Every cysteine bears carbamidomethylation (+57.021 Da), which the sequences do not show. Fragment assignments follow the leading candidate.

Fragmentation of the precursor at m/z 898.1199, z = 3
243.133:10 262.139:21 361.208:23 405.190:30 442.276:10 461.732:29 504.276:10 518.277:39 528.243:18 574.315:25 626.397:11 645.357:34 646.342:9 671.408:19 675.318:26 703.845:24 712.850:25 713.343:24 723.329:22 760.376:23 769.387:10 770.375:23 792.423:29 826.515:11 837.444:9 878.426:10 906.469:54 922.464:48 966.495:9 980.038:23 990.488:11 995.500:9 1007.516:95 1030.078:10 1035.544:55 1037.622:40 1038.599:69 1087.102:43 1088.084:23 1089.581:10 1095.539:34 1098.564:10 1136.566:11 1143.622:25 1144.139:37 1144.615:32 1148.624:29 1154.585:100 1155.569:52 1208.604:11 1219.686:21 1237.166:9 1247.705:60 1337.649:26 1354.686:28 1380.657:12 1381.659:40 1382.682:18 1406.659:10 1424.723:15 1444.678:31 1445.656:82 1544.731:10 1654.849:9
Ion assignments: y2 at 262.139, y3 at 361.208, y5 at 574.315, y6 at 645.357, b12-H2O^2+ at 703.845, b12^2+ at 712.850, b13-H2O^2+ at 760.376, b13^2+ at 769.387, y7 at 792.423, b7 at 837.444, y8 at 906.469, b8 at 966.495, y9-NH3 at 990.488, y9 at 1007.516, b9 at 1095.539, y10-H2O at 1136.566, y10 at 1154.585, b10 at 1208.604, b11 at 1337.649, y12 at 1354.686, b12-H2O at 1406.659
Peptide matches:
#1 LKHELTDEELQ[+0.9840]SLFTNFANVVDK isolated at M+1 [probable, 90%]
Molecular formula: C120H187N29O41
Intensity explained: 35%
Organism: Homo sapiens
Residues whose order the peaks leave open: L1-D7, N19-V20, D22-K23

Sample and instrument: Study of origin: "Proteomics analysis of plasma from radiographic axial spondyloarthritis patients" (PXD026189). Sample from Homo sapiens. The sample: material: depleted plasma; treatment: adalimumab; clinical group: axial spondyloarthritis, non-responder. Enzyme: trypsin. Data acquired on Q Exactive HF.